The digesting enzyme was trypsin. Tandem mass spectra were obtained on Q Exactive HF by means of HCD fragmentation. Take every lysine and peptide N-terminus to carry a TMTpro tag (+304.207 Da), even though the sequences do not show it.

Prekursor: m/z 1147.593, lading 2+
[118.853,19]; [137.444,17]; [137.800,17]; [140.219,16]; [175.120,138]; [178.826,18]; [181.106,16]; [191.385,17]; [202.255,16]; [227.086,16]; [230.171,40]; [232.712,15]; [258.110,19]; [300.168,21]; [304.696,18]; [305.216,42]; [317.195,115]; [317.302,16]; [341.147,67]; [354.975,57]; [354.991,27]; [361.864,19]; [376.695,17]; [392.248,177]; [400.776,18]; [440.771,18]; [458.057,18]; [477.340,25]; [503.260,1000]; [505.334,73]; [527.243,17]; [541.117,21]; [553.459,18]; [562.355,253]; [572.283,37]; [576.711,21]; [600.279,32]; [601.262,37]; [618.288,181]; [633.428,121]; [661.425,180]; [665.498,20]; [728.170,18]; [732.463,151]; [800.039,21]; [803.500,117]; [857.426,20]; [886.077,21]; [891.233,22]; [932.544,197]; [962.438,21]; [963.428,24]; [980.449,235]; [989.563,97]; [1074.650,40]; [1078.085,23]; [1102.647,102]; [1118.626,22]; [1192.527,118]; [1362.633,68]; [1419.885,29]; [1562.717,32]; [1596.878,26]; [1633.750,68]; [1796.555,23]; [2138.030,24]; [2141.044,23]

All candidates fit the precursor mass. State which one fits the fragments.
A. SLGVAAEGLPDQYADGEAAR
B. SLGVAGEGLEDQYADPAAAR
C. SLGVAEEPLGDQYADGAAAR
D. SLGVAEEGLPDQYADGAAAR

Answer: A
Ion matches (b and y): 18 for A, 9 for B, 9 for C and 9 for D.

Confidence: secure, 99%
Annotated peaks:
y1 175.120
int AEG 258.110
y3-NH3 300.168
tag ion 305.216
y3 317.195
int PDQ 341.147
b1 392.248
a2 477.340
y5 503.260
b2 505.334
b3 562.355
y6-H2O 600.279
y6-NH3 601.262
y6 618.288
a4 633.428
b4 661.425
b5 732.463
b6 803.500
b7 932.544
y9-H2O 962.438
y9-NH3 963.428
y9 980.449
b8 989.563
a9 1074.650
b9 1102.647
y11 1192.527
y13 1362.633
y15 1562.717
y16 1633.750